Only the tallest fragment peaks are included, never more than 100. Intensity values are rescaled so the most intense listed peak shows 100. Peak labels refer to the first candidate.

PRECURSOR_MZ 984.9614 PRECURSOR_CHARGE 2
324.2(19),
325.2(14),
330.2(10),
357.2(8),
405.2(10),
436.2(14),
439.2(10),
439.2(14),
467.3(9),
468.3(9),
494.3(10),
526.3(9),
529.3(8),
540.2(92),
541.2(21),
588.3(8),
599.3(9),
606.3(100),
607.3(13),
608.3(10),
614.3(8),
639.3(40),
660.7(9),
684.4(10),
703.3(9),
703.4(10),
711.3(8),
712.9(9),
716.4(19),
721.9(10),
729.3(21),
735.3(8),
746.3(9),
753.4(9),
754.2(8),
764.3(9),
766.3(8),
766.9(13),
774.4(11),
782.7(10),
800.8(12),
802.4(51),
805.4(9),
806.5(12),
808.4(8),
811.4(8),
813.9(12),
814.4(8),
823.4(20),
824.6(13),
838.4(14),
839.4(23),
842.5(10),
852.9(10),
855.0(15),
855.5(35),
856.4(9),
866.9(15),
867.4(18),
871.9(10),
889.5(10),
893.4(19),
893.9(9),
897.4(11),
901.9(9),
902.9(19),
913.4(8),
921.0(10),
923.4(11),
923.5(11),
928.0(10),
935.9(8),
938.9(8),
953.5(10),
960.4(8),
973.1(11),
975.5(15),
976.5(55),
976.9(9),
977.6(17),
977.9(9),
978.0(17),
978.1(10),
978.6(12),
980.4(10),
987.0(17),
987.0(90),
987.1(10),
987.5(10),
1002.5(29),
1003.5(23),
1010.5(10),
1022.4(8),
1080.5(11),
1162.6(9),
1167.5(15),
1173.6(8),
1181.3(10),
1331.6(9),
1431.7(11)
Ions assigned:
b5: 606.3
y5: 540.2
p-H2O(2+): 976.5
b7: 802.4
y6: 639.3
b9: 1002.5
b9 isotope: 1003.5
y5 isotope: 541.2
y3: 324.2
y11: 1167.5
y4: 439.2
y8: 838.4
b5 isotope: 607.3
a7: 774.4
y10: 1080.5
b6: 703.4
b8: 889.5
b5-H2O: 588.3
First choice: KQDSFPVSLEQAVTDSAM[Oxidation] (0.99)
Modified residues: oxidation on M18; Chemical formula: C83H133N21O32S; Bond coverage: 10 of 17; Protein: Microtubule-associated protein 2 (MAP2, P11137); Termini: one end was not made by the enzyme; Residues the ladder does not order: K1-F5, Q11-A12, S16-M18

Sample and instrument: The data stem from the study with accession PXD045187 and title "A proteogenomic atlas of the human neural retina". Origin (species): Homo sapiens. Retina homogenised, reduced/alkylated, in-solution digestion with trypsin, chymotrypsin or LysC+AspN; Evosep One C18 (30 samples/day), timsTOF Pro 2, positive mode dda-PASEF. Sample conditions: material: neural retina; clinical group: healthy (no visual impairment). Proteolytic enzyme: chymotrypsin. Instrument: timsTOF Pro 2. Expect fragment mass errors of up to 0.5 m/z.